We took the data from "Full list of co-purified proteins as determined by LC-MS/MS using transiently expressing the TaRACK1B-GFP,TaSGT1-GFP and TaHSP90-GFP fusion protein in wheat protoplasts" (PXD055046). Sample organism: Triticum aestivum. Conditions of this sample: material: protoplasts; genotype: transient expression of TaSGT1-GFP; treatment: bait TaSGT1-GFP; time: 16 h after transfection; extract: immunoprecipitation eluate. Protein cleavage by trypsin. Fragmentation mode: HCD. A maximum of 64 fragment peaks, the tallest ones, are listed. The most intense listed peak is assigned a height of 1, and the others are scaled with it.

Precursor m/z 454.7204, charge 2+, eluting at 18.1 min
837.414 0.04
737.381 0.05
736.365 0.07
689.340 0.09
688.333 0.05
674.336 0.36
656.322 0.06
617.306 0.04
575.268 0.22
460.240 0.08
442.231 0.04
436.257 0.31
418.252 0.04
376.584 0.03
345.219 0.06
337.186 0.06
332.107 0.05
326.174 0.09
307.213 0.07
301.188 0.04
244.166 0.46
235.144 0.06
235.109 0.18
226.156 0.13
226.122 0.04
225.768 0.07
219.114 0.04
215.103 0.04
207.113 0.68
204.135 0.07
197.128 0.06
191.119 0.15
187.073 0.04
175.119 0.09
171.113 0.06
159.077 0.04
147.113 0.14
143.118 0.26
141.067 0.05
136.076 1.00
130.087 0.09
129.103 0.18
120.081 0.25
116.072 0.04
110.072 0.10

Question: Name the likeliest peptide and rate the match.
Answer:
  AYVDDTPK [0.99]

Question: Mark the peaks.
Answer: y1+ at 147.113, y2+ at 244.166, y3+ at 345.219, y4+ at 460.240, y5+ at 575.268, y6+ at 674.336, y7+ at 837.414, b2+ at 235.109, y1-H2O+ at 129.103, y1-NH3+ at 130.087, y2-H2O+ at 226.156, y4-H2O+ at 442.231, y6-H2O+ at 656.322, a2+ at 207.113, int(VD) at 215.103, int(DDT) at 332.107, Imm-Y at 136.076

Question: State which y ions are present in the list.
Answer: y1, y2, y3, y4, y5, y6 and y7.